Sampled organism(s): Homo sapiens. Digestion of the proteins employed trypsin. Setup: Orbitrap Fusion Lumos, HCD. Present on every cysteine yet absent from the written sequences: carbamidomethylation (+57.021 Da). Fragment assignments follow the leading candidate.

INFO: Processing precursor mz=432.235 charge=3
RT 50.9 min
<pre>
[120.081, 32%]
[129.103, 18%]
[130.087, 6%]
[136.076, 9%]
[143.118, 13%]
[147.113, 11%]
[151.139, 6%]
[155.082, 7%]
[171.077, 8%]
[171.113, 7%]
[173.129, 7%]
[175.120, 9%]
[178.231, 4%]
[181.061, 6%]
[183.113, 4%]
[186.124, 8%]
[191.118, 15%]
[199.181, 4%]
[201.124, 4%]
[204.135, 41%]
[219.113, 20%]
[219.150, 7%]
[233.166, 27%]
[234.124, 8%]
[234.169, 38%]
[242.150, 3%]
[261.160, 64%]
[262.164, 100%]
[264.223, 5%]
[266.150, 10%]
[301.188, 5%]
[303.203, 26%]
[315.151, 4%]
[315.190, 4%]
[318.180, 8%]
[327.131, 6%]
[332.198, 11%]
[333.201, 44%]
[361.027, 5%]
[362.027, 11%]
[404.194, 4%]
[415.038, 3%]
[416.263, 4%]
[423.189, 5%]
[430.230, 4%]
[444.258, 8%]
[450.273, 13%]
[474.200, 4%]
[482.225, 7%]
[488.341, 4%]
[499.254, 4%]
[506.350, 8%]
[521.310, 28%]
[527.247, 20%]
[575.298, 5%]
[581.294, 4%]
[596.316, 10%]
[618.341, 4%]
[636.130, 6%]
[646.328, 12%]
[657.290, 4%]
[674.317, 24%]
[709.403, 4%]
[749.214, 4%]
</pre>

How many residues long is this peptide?
Peptide length = 12 residues.

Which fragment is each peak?
147.11 [y1]; 261.16 [y2]; 318.18 [y3]; 444.26 [b4]; 575.30 [b5]; 646.33 [b6]; 129.10 [y1-H2O]; 130.09 [y1-NH3]; 416.26 [a4]; 618.34 [a6]; 120.08 [Imm-F]

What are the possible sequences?
RSSIMAFAIGNK 85%; else another sequence or form 15%

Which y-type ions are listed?
y1, y2 and y3.